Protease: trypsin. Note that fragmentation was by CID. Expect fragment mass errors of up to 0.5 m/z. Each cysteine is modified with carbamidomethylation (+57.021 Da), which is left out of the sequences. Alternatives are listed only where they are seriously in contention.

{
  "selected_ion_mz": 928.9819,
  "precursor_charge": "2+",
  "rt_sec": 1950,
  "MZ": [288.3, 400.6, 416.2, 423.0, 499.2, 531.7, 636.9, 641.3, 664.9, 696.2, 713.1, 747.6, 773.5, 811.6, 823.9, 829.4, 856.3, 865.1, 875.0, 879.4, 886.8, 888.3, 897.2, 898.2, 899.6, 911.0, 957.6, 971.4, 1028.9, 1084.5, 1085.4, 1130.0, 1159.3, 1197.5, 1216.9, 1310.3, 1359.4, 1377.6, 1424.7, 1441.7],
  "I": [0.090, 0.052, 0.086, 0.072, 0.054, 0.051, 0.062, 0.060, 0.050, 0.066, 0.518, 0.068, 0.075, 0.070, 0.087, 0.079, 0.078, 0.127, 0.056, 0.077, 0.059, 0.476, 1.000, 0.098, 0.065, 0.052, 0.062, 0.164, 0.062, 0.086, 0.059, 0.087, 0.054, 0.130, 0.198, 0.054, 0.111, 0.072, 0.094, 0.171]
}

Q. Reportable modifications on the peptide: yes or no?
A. Yes, specifically oxidation on M3.

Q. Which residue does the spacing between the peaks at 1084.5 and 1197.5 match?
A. Gap of 113.0 observed, consistent with residue mass 113.1 for leucine or isoleucine (L/I).

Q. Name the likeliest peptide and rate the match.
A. VAM(ox)DHASTAALLEDLRK (0.99)

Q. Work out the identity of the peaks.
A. y3 416.2 | y6 773.5 | y8 957.6 | y11 1216.9 | y13 1424.7 | y13++ 713.1 | y16++ 879.4 | b6 641.3 | b8 829.4 | b10 971.4 | b11 1084.5 | b12 1197.5 | b14 1441.7 | b11 isotope 1085.4

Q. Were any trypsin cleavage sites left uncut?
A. Missed cleavage count: 1; located after R16.